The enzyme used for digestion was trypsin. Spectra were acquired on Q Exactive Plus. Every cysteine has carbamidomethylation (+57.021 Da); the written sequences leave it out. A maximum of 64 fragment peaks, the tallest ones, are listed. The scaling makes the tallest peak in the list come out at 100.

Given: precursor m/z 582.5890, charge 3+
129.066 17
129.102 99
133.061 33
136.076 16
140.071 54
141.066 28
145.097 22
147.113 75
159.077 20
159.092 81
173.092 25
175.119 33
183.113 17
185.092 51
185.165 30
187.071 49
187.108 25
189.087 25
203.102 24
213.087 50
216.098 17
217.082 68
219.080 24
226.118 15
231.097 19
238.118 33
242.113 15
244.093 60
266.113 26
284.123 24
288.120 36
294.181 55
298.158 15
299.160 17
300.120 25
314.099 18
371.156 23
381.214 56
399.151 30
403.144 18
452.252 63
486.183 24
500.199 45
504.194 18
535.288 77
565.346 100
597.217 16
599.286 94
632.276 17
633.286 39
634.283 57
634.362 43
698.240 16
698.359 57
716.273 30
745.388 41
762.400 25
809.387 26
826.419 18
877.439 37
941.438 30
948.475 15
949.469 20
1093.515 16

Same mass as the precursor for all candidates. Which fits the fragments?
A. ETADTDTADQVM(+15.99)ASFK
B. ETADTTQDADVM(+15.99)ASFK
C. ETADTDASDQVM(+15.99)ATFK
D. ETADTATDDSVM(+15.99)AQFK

It's A: ETADTDTADQVM(+15.99)ASFK.

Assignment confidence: 0.99
Fragment matches: 147.113 y(1), 294.181 y(2), 381.214 y(3), 452.252 y(4), 599.286 y(5), 698.359 y(6), 826.419 y(7), 941.438 y(8), 231.097 b(2), 129.102 y(1)-H2O, 535.288 y(5)-CH4SO, 809.387 y(7)-NH3, 877.439 y(8)-CH4SO, 948.475 y(9)-CH4SO, 213.087 b(2)-H2O, 284.123 b(3)-H2O, 399.151 b(4)-H2O, 500.199 b(5)-H2O, 716.273 b(7)-H2O, 203.102 a(2), 288.120 int(TAD), 403.144 int(ADTD)